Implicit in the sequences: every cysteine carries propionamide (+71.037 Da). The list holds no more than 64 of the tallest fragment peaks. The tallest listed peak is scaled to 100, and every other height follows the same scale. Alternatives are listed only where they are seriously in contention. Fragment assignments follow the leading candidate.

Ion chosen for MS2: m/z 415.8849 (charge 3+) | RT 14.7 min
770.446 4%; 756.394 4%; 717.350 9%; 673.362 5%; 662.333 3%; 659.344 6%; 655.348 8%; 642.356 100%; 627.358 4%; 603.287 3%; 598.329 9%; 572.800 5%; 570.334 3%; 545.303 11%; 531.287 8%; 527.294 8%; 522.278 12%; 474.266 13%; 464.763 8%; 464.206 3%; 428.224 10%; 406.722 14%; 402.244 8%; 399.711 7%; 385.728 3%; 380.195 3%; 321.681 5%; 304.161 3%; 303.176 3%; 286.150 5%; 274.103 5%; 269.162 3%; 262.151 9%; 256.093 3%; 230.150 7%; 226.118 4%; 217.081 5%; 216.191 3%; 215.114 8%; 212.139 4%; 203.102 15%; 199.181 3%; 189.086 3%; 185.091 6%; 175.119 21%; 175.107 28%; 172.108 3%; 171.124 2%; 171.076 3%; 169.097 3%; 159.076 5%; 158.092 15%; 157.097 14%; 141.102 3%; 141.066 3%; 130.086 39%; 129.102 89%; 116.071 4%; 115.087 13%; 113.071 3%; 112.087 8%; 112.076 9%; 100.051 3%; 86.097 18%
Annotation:
175.119,y1 +R
304.161,y2 +E
474.266,y4 +GL
545.303,y5 +A
642.356,y6 +P
321.681,y6 2+
770.446,y7 +K
385.728,y7 2+
464.763,y9 2+ +GT
522.278,y10 2+ +D
572.800,y11 2+ +T
203.102,b2 +TT
158.092,y1-NH3
286.150,y2-H2O
527.294,y5-H2O
185.091,b2-H2O
175.107,a2
141.066,internal-GT-H2O
141.102,internal-PA-CO
159.076,internal-GT
169.097,internal-PA
189.086,internal-TD-CO
212.139,internal-TK-H2O
217.081,internal-TD
226.118,internal-PAG
230.150,internal-TK
256.093,internal-TDG-H2O
274.103,internal-TDG
86.097,imm(L/I)
112.087,imm(R-NH3)
Shortlist: {"TTDGTKPAGLER": "firm"}
Monoisotopic mass: 1244.6361 Da
Matched intensity: 51%
From protein: Tr-type G domain-containing protein (PANT1444_LOCUS1157, A0A7S0E0A0)
Position in protein: 258-269
Measured neutral mass: 1244.633 Da
Order taken from the database: G4-T5, G9-L10
Likely interfering peptide: RAAEVAGR (2+), giving y3 303.176, y4 402.244, b4 428.224, y5 531.287, b6 598.329, b7 655.348, y7 673.362

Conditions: The proteins had been digested by trypsin. The experiment used HCD for fragmentation.